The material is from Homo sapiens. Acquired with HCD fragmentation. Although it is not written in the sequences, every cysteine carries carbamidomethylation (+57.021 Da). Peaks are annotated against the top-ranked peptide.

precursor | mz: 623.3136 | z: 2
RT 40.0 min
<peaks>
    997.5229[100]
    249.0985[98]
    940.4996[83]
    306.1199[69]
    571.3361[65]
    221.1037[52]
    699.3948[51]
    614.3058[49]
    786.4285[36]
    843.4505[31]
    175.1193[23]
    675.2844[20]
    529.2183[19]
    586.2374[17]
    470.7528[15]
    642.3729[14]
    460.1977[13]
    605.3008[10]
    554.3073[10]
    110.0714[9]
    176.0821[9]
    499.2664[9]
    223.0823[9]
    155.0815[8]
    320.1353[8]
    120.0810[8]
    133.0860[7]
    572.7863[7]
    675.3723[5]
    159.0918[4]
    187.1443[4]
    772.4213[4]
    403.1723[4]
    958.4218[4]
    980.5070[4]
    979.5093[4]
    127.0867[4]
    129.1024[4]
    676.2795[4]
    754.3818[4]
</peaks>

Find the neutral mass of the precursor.
1244.613 Da; that is (m/z − 1.00728) times 2.

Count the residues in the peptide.
Number of residues: 12.

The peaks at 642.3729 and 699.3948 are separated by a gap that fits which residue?
Subtraction gives 57.0219, which matches the residue mass of glycine (G) (57.0215).

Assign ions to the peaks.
{"immonium H": 110.07, "GP-CO internal": 127.09, "GP internal": 155.08, "immonium W": 159.09, "y1": 175.12, "a2": 221.10, "b2": 249.10, "b3": 306.12, "b4": 403.17, "b5": 460.20, "y9(2+)": 470.75, "y10(2+)": 499.27, "b6-H2O": 529.22, "y4-NH3": 554.31, "y4": 571.34, "b7-H2O": 586.24, "p-H2O(2+)": 614.31, "y5": 642.37, "b8": 675.28, "y6": 699.39, "y7": 786.43, "y8": 843.45, "y9": 940.50, "b10": 958.42, "y10-H2O": 979.51, "y10-NH3": 980.51, "y10": 997.52}

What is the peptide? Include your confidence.
[Gln->pyro-Glu]-QHGPGSGAPWLR - 99%

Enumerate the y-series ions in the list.
y1, y4, y5, y6, y7, y8, y9 and y10.